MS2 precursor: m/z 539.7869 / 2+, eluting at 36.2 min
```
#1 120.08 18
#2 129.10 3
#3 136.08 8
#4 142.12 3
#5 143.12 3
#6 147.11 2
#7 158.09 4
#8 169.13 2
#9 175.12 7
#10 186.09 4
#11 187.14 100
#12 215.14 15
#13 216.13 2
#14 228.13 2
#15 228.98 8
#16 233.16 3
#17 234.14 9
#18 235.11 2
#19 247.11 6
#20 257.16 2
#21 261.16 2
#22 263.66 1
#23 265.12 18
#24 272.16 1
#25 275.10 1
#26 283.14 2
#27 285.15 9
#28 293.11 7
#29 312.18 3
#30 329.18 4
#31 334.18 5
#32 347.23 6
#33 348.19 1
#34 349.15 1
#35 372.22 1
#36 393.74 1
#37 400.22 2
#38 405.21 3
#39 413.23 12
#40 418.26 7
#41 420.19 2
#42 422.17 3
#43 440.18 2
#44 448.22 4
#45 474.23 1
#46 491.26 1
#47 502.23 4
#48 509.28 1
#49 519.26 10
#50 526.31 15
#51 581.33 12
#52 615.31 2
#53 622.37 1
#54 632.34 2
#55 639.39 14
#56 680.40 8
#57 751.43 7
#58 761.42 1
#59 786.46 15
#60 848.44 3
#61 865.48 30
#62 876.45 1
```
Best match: EYFLLTHR [secure]
Mods: none; Formula: C51H75N13O13; Monoisotopic mass: 1077.5607 Da; Precursor mass error: -1.4 ppm; Intensity explained: 31%; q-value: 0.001; Observed mass: 1077.559 Da
Ions assigned:
175.12: y1
312.18: y2
413.23: y3
526.31: y4
263.66: y4++
639.39: y5
786.46: y6
393.74: y6++
293.11: b2
440.18: b3
158.09: y1-NH3
509.28: y4-NH3
622.37: y5-NH3
275.10: b2-H2O
422.17: b3-H2O
265.12: a2
120.08: immonium F
136.08: immonium Y

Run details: Sample conditions: organism: Metallosphaera javensis and Candidatus Micrarchaeota ARM-1; material: whole cells; treatment: co-culture with symbiont ARM-1. Digestion of the proteins employed trypsin. The instrument was Orbitrap Exploris 480, and the fragmentation method was HCD.